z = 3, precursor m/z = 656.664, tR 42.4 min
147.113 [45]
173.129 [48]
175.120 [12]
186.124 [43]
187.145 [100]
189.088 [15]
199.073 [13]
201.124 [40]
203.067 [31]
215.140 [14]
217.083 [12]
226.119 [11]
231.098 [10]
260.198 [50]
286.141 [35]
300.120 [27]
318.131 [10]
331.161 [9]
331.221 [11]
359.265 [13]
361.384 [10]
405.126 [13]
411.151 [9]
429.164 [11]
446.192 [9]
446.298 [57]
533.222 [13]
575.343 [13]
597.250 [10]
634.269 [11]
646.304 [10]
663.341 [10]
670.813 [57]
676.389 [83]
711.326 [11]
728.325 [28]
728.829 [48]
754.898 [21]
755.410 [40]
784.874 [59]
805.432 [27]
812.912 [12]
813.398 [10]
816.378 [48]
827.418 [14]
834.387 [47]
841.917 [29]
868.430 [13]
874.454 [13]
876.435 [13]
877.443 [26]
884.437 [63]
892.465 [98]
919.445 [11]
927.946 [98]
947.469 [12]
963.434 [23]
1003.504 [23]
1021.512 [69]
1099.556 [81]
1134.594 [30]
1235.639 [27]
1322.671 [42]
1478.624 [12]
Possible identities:
#1 ISDSDKSTIESETESVLK 99%
PTMs: none
Molecular formula: C81H138N20O36
Share of listed intensity explained: 59%
Cleavages seen: 14 of 17
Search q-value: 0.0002
From protein: Heat shock cognate 70 kDa protein 1 (hspB, P36415)
Residues: 560-577
Fragment annotation:
y17^2	927.946
y8	892.465
y6	676.389
y9	1021.512
y16^2	884.437
y4	446.298
y2	260.198
a2	173.129
b8-H2O	816.378
b8	834.387
y1	147.113
y12	1322.671
b2	201.124
int(SD)	203.067
y10	1134.594
int(SET-H2O)	300.120
y7	805.432
y11	1235.639
y9-H2O	1003.504
int(ST)	189.088
y4-NH3^2	215.140
int(ES-H2O)	199.073
int(SDSD)	405.126
y5	575.343
y3	359.265
y8-H2O	874.454
int(ES)	217.083
b9	947.469
int(SET)	318.131
b6	646.304
int(ET)	231.098
int(SDK)	331.161
int(DSDK)	446.192

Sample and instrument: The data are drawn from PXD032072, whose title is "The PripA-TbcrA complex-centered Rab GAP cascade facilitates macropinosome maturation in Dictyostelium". This one is from Dictyostelium discoideum. The study identifies the PripA-TbcrA complex acting as a Rab GAP cascade during macropinosome maturation in Dictyostelium. Proteins bound to PripA-GFP were pulled down with anti-GFP beads, separated by SDS-PAGE, and each lane was cut into three slices for LC-MS/MS. Cleavage enzyme: trypsin. Measured on Q Exactive (HCD).